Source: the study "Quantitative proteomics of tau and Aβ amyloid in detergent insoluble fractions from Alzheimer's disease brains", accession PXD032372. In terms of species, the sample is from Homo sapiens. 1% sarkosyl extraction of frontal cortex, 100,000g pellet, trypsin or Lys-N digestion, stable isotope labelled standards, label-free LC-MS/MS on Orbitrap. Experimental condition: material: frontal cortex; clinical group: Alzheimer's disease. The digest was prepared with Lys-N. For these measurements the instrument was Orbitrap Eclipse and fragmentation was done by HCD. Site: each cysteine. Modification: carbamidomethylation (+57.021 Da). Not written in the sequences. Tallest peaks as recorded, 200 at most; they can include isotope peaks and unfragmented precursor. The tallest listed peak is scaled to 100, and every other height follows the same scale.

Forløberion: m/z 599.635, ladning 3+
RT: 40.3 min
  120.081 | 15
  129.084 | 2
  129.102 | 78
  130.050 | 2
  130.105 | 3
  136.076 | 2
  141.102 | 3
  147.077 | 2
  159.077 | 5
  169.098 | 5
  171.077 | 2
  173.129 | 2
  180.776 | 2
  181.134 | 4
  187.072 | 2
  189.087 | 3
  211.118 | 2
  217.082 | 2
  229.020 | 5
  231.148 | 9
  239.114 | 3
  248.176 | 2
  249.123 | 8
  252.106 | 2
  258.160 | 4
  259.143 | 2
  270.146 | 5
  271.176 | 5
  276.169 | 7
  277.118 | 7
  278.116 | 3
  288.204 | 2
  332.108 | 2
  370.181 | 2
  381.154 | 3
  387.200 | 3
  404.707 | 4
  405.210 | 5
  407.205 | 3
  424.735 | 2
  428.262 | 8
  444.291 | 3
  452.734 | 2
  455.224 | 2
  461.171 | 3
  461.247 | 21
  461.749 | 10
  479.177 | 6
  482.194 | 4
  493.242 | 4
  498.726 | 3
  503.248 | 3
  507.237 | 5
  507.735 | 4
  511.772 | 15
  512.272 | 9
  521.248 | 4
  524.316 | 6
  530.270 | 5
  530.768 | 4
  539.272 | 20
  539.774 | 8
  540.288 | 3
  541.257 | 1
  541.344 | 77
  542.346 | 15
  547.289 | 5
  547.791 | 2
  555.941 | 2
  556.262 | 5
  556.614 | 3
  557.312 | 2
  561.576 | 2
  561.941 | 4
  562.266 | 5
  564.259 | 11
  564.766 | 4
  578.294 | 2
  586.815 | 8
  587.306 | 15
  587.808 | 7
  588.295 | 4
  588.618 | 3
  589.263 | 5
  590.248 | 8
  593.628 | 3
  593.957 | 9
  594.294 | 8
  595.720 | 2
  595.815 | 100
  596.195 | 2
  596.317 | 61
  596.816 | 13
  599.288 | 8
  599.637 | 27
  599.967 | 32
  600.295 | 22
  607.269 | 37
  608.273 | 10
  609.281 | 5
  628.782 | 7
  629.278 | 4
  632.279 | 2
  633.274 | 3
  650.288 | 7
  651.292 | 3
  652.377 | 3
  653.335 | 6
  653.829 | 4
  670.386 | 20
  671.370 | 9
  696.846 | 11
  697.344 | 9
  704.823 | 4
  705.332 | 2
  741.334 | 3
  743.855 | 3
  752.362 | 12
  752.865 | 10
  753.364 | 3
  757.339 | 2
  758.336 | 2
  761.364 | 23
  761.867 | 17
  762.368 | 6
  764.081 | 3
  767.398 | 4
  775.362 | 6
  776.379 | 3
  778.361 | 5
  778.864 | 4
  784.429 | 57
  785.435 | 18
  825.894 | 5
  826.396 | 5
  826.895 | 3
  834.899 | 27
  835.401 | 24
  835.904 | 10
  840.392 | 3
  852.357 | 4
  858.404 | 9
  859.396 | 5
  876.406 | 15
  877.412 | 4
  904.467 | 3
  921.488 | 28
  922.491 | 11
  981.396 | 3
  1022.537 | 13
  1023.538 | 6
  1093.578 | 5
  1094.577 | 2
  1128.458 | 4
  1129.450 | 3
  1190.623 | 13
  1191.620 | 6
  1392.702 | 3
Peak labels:
120.081  Imm-F
141.102  internal-PA-CO
169.098  internal-PA
189.087  internal-ES-CO
211.118  internal-TH-CO
217.082  internal-ES
239.114  internal-TH
248.176  a2
249.123  internal-FE-CO
252.106  internal-HN
258.160  b2-H2O
259.143  b2-NH3
270.146  internal-PAT
271.176  y5(2+)
276.169  b2
277.118  internal-FE
288.204  y2
332.108  internal-ESD
381.154  internal-HNE
387.200  b3-H2O
405.210  b3
407.205  internal-PATH
444.291  y4
452.734  y8-NH3(2+)
461.247  y8(2+)
461.749  y8(2+) 13C
479.177  internal-FESD
498.726  b9-NH3(2+)
507.237  b9(2+)
507.735  b9(2+) 13C
511.772  y9(2+)
512.272  y9(2+) 13C
521.248  internal-PATHN
524.316  y5-NH3
541.344  y5
542.346  y5 13C
547.289  y10(2+)
547.791  y10(2+) 13C
564.259  b10(2+)
564.766  b10(2+) 13C
586.815  y11-H2O(2+)
587.306  y11-NH3(2+)
587.808  y11-NH3(2+) 13C
589.263  b5-H2O
590.248  b5-NH3
593.628  p-H2O(3+)
593.957  p-NH3(3+)
594.294  p-NH3(3+) 13C
595.815  y11(2+)
596.317  y11(2+) 13C
596.816  y11(2+) 13C2
599.637  p(3+)
599.967  p(3+) 13C
607.269  b5
608.273  b5 13C
609.281  b5 13C2
628.782  b11(2+)
650.288  internal-PATHNE
651.292  internal-PATHNE 13C
652.377  y6-H2O
653.335  y12(2+)
670.386  y6
696.846  y13(2+)
697.344  y13(2+) 13C
752.362  y14-H2O(2+)
752.865  y14-H2O(2+) 13C
753.364  y14-H2O(2+) 13C2
761.364  y14(2+)
761.867  y14(2+) 13C
762.368  y14(2+) 13C2
767.398  y7-NH3
775.362  b7
784.429  y7
785.435  y7 13C
825.894  y15-H2O(2+)
826.396  y15-NH3(2+)
826.895  y15-NH3(2+) 13C
834.899  y15(2+)
835.401  y15(2+) 13C
835.904  y15(2+) 13C2
858.404  b8-H2O
876.406  b8
877.412  b8 13C
904.467  y8-NH3
921.488  y8
922.491  y8 13C
1022.537  y9
1023.538  y9 13C
1093.578  y10
1094.577  y10 13C
1190.623  y11
1191.620  y11 13C
Putative peptide: KFESDPATHNEPGVRL
Confidence in the match: 99%
Modified residues: none
Elemental formula: C78H121N23O26
Calculated monoisotopic mass: 1795.8853 Da
Backbone bonds with an ion: 13 of 15
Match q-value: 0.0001
From protein: Septin-11 (SEPTIN11, Q9NVA2)
Protein positions: 65-80
Precursor neutral mass: 1795.883 Da